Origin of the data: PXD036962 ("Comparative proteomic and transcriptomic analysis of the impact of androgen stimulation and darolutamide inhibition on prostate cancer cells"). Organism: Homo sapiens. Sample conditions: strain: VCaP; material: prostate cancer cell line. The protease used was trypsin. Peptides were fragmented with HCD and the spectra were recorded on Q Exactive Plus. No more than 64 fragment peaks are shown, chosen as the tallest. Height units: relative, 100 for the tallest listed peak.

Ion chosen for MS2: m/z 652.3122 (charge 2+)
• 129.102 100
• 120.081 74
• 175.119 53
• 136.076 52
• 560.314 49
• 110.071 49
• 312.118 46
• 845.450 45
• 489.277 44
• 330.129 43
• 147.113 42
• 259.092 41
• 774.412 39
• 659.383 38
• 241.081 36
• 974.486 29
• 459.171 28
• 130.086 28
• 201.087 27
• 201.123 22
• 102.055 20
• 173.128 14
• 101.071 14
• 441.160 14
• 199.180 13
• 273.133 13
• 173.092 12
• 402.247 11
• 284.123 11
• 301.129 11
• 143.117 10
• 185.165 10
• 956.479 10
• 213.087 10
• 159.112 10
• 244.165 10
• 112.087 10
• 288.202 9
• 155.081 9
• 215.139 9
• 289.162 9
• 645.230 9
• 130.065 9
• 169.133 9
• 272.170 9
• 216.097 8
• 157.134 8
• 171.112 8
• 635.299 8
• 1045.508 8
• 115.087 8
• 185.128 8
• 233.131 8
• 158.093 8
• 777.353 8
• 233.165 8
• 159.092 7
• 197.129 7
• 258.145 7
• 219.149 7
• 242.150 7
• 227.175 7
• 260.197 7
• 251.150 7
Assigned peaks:
| m/z | ion |
|---|---|
| 102.055 | imm. E |
| 112.087 | imm. R-NH3 |
| 143.117 | internal-VA-CO |
| 155.081 | internal-TA-H2O |
| 158.093 | y1-NH3 |
| 171.112 | internal-VA |
| 173.092 | internal-TA |
| 173.128 | internal-SL-CO |
| 175.119 | y1 |
| 201.087 | internal-AE |
| 201.123 | internal-SL |
| 241.081 | b2-H2O |
| 258.145 | internal-VAS |
| 259.092 | b2 |
| 289.162 | y2 |
| 312.118 | b3-H2O |
| 330.129 | b3 |
| 402.247 | y3 |
| 441.160 | b4-H2O |
| 459.171 | b4 |
| 489.277 | y4 |
| 560.314 | y5 |
| 645.230 | b6 |
| 659.383 | y6 |
| 774.412 | y7 |
| 845.450 | y8 |
| 956.479 | y9-H2O |
| 974.486 | y9 |
Peptide call: [+27.9949]-ETAEADVASLNR (0.85)
PTMs: formylation on the N-terminus; Monoisotopic mass: 1302.6052 Da; Error: +3.6 ppm; Intensity explained: 53%; Backbone bonds with an ion: 10 of 11; Stretches of unproven order: E1-T2